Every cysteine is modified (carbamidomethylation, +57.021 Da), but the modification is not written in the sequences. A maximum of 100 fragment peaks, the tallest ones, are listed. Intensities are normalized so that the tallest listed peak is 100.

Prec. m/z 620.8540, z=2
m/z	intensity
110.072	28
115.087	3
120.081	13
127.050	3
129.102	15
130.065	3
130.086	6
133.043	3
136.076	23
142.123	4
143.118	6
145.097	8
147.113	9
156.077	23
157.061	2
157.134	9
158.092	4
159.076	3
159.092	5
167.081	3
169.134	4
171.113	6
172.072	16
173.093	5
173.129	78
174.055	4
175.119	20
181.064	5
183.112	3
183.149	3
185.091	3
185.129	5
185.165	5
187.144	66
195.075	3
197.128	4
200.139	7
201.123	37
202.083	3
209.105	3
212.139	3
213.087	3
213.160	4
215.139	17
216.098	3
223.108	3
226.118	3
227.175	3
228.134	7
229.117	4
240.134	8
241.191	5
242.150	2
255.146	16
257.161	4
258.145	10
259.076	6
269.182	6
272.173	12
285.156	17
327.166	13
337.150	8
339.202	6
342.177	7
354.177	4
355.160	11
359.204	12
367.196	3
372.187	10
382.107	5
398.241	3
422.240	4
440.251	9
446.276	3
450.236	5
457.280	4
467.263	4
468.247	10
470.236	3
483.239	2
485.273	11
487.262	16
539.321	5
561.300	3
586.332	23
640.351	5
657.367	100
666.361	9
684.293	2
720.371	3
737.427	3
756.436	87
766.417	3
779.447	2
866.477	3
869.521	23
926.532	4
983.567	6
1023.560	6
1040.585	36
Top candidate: SLGNLVAVQSPR (very strong, 99%)
Elemental formula: C53H93N17O17; Intensity explained: 60%; Bonds covered: 10 of 11; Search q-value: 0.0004; Measured neutral mass: 1239.693 Da
Assignments:
ion	m/z
int LG-CO	143.118
y1-NH3	158.092
int SP-H2O	167.081
int LG	171.113
int GN	172.072
a2	173.129
y1	175.119
b2-H2O	183.112
int SP	185.091
int LV-CO	185.165
int NL-CO	200.139
b2	201.123
int LV	213.160
int QS	216.098
int NL	228.134
b3-H2O	240.134
y2-NH3	255.146
b3	258.145
y2	272.173
int LGN	285.156
y3-NH3	342.177
b4-H2O	354.177
b4-NH3	355.160
y3	359.204
b4	372.187
int LGNL	398.241
a5	457.280
b5-H2O	467.263
b5-NH3	468.247
y4-NH3	470.236
b5	485.273
y4	487.262
y5	586.332
y6	657.367
y7	756.436
y8	869.521
y9	983.567
y10-NH3	1023.560
y10	1040.585

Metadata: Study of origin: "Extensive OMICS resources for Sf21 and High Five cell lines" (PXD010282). The study's record names Spodoptera frugiperda and Trichoplusia ni. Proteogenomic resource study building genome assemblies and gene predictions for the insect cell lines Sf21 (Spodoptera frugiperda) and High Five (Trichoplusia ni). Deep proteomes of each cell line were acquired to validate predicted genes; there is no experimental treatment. Sample details: strain: Sf21; material: cells; extract: tryptic peptides, high pH reversed-phase prefractionated; method: MaxQuant Andromeda peak list, HCD FTMS. The peptides come from proteins digested with trypsin. Processing: isotope clusters collapsed and converted to charge 1; other peaks left as measured.